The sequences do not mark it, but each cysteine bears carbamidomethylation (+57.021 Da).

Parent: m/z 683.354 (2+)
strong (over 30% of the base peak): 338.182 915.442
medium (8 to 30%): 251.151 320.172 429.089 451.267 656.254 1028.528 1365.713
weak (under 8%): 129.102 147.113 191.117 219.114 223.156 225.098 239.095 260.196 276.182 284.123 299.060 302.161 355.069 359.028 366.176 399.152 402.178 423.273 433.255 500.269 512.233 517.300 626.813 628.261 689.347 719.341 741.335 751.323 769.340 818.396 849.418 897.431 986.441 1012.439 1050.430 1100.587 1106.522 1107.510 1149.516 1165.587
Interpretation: ISHLPEGDQEIK
Confidence in the match: 0.99
Chemical formula: C59H96N16O21; Calculated mass: 1364.6936 Da; Source protein: Nesprin-1-like isoform X1 (LOC113497210, A0A7E5VVT2); Position in protein: 8455-8466; Taxon: Trichoplusia ni; Observed mass: 1364.693 Da; Residues whose order the peaks leave open: G7-D8, Q9-E10
Fragment annotation:
129.102  y1-18
147.113  y1
223.156  HL-28 internal
225.098  SH internal
251.151  HL internal
260.196  y2
284.123  PEG internal
320.172  b3-18
338.182  b3
399.152  PEGD internal
423.273  a4
433.255  b4-18
451.267  b4
500.269  y4-17
517.300  y4
626.813  y11^2
656.254  PEGDQE internal
689.347  y6
818.396  y7
849.418  b8
897.431  y8-18
915.442  y8
1028.528  y9
1106.522  b10
1165.587  y10
1365.713  precursor

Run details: Species in the dataset: Spodoptera frugiperda and Trichoplusia ni. Digestion of the proteins employed trypsin. Peaks come from MaxQuant's processed lists, in which most multiply charged fragments are given as 1+.